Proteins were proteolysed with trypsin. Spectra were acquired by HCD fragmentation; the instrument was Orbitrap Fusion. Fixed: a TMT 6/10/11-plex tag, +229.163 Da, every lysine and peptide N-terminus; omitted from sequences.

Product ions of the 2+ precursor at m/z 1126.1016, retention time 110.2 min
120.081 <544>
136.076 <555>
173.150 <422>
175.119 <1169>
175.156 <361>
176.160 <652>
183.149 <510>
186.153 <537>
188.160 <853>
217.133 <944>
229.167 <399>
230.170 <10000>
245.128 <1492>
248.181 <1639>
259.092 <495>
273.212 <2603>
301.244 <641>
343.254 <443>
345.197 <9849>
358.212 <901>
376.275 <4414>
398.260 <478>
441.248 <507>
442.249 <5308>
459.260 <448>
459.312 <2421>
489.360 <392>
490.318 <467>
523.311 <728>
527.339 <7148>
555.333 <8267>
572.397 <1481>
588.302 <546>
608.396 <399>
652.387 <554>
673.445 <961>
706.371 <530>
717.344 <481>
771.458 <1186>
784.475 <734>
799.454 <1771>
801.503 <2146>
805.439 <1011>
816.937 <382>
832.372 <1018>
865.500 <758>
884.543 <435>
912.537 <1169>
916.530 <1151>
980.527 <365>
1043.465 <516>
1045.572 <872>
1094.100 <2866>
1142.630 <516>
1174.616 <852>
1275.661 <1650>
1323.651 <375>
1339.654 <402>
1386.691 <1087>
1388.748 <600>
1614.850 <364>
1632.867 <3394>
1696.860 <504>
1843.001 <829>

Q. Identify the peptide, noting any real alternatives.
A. DPIPFLTEEDQTLM(+15.99)K, very strong

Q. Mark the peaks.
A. y1 at 376.275; y2 at 523.311; y5 at 865.500; y6 at 980.527; y9 at 1339.654; y12 at 1696.860; b1 at 345.197; b2 at 442.249; b3 at 555.333; b4 at 652.387; b5 at 799.454; b6 at 912.537; b8 at 1142.630; b10 at 1386.691; y2-CH4SO at 459.312; y3-CH4SO at 572.397; y4-CH4SO at 673.445; y5-CH4SO at 801.503; y6-CH4SO at 916.530; y7-CH4SO at 1045.572; y8-CH4SO at 1174.616; y9-CH4SO at 1275.661; y10-CH4SO at 1388.748; y12-CH4SO at 1632.867; y14-CH4SO at 1843.001; a3 at 527.339; a5 at 771.458; a6 at 884.543; precursor-CH4SO++ at 1094.100; int. PF-CO at 217.133; int. PF at 245.128; int. EE at 259.092; int. IPF at 358.212; int. PFLT at 459.260; int. PFLTE at 588.302; int. PFLTEE at 717.344; immonium F at 120.081; tag ion at 230.170

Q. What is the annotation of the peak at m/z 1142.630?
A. m/z 1142.630, ion b8, the first 8 residues (DPIPFLTE), charge 1+.

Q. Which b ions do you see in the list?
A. b1, b2, b3, b4, b5, b6, b8 and b10.